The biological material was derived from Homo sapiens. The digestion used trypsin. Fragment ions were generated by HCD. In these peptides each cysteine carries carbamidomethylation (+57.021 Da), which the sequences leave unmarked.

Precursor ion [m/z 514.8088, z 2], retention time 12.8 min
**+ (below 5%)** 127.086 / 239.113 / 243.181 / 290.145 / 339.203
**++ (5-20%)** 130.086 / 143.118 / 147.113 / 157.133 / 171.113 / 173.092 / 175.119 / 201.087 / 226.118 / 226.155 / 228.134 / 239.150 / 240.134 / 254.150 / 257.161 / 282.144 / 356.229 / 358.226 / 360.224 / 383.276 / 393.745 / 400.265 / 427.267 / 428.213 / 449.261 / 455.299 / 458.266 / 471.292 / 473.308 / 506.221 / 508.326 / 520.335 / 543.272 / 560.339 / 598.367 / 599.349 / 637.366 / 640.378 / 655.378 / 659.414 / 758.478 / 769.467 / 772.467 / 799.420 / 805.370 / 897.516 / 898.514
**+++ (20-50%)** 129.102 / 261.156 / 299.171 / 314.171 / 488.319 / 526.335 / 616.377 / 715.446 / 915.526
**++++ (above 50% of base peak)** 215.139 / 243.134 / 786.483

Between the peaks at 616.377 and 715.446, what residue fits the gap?
The two peaks differ by 99.069; this matches valine (V), residue mass 99.068.

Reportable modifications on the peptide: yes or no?
Negative.

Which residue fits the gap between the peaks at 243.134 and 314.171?
The residue matching the gap of 71.037 is alanine (A), residue mass 71.037.

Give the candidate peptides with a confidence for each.
1. IEAVQKVNK: very high

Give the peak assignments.
a2 = 215.14, b2 = 243.13, y7 = 786.48, y1-H2O = 129.10, b3 = 314.17, y5 = 616.38, y8 = 915.53, int. AVQ = 299.17, y6 = 715.45, y2 = 261.16, y4 = 488.32, int. QK = 257.16, y3 = 360.22, y5-NH3 = 599.35, int. VQK = 356.23, y8-H2O^2+ = 449.26, y1 = 147.11, y7^2+ = 393.75, int. AV = 171.11, int. AV-CO = 143.12, int. VQ = 228.13, y1-NH3 = 130.09, y6^2+ = 358.23, int. AVQK = 427.27, int. EA = 201.09, y4-NH3 = 471.29, int. VQKV = 455.30, y8-H2O iso1 = 898.51, y8-H2O = 897.52, int. EA-CO = 173.09, y8^2+ = 458.27, int. EAVQ = 428.21

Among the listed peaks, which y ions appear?
y1, y2, y3, y4, y5, y6, y7 and y8.

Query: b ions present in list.
b2 and b3.